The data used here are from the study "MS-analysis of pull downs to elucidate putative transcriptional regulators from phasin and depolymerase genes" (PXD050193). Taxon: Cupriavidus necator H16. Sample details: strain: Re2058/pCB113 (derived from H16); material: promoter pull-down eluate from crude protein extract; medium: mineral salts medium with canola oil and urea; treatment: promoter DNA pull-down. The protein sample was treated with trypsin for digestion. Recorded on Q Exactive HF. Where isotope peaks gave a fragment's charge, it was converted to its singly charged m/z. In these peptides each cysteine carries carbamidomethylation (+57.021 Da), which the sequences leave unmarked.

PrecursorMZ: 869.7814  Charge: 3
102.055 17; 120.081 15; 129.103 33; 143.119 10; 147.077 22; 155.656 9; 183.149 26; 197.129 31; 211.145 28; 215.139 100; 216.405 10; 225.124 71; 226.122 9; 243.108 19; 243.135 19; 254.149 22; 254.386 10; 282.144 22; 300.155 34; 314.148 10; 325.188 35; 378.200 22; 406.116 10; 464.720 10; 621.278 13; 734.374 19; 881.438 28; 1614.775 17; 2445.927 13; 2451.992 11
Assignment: ELGAPLNQAVTEDKFLFLNESGSK (prob. 90%)
Modifications: none
Chemical formula: C116H183N29O39
Calculated mass: 2606.3228 Da
From protein: Electron transfer flavoprotein-ubiquinone oxidoreductase (fixC, Q0KC07)
Protein positions: 82-105
Species: Cupriavidus necator
Marked peaks: 102.055 a1, 120.081 imm F, 129.103 y1-H2O, 183.149 internal-PL-CO, 211.145 internal-PL, 215.139 a2, 225.124 b2-H2O, 243.108 internal-NQ, 243.135 b2, 282.144 b3-H2O, 300.155 b3, 314.148 internal-NQA, 325.188 internal-PLN, 378.200 y4, 621.278 y6, 734.374 y7, 881.438 y8